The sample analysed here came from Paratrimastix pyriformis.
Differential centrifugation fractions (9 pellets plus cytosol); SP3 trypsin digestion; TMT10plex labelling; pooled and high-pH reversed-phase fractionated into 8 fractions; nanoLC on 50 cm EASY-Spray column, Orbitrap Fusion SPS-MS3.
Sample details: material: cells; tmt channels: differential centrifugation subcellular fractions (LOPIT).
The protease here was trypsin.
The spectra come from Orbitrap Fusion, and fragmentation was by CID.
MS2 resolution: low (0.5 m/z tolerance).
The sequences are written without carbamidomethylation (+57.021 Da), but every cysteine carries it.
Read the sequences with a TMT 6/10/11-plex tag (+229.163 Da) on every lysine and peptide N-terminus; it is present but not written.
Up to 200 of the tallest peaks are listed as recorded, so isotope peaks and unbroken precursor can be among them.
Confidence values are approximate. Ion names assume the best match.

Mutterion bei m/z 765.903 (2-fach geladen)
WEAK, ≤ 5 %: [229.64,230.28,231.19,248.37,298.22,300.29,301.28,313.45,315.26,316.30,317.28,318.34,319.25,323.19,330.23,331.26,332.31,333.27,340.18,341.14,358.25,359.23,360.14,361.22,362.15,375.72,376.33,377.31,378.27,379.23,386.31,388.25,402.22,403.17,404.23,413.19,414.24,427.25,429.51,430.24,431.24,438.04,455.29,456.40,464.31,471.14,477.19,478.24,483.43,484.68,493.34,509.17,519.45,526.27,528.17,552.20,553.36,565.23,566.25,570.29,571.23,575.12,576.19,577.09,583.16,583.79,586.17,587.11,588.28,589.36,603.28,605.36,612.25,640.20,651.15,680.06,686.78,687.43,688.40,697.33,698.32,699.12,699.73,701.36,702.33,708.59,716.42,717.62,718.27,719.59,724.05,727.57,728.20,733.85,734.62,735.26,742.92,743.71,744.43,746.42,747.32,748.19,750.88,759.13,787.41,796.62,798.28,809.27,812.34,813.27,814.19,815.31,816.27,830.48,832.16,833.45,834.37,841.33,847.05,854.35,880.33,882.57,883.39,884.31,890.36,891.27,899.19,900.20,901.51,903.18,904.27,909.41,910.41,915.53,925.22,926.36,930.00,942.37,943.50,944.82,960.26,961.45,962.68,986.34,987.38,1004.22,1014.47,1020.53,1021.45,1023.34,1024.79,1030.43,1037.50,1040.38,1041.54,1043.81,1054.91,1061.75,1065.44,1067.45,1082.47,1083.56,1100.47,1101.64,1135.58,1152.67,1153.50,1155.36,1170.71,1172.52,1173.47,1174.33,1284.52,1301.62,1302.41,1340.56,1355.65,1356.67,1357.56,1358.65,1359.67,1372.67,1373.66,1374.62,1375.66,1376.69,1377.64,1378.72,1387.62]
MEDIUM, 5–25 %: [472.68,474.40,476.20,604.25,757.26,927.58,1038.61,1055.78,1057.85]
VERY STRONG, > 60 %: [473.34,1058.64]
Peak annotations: 376.33 = y(1) +K, 473.34 = y(2) +P, 927.58 = y(6), 1055.78 = y(7) +Q, 361.22 = b(1) +M, 476.20 = b(2) +D, 604.25 = b(3) +Q, 943.50 = b(6) +PNQ, 1058.64 = b(7) +D, 1038.61 = y(7)-NH3, 1041.54 = b(7)-NH3, 362.15 = b(1) isotope, 377.31 = y(1) isotope, 474.40 = y(2) isotope, 477.19 = b(2) isotope, 605.36 = b(3) isotope
Peptide call: MDQPNQDPK (prob. 99%)
Theoretical neutral mass: 1529.7914 Da
Backbone bonds with an ion: 6 of 8
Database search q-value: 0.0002
Order taken from the database: P4-Q6